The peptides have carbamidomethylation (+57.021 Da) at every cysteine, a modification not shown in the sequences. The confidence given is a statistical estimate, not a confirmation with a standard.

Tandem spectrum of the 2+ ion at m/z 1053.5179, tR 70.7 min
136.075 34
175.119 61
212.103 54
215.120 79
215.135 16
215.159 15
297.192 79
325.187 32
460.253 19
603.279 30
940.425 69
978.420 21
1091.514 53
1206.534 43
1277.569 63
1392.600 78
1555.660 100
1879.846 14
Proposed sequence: IIPGGIYDADLNDEW[Dioxidation]VQR
Confidence: 35%
Precursor neutral mass: 2105.021 Da
Identified fragments: 175.119 y1+ | 978.420 y7+ | 1091.514 y8+ | 1206.534 y9+ | 1277.569 y10+ | 1392.600 y11+ | 1555.660 y12+ | 1879.846 y16+ | 940.425 y16++ | 603.279 y4-NH3+ | 212.103 int. PGG | 325.187 int. IPGG | 136.075 Imm-Y

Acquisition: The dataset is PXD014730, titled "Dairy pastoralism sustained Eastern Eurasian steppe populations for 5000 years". This one is from Homo sapiens. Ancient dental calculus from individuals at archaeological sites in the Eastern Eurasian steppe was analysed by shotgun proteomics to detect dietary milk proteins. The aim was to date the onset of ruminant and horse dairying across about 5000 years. The protease here was trypsin. Analysis was carried out on Q Exactive.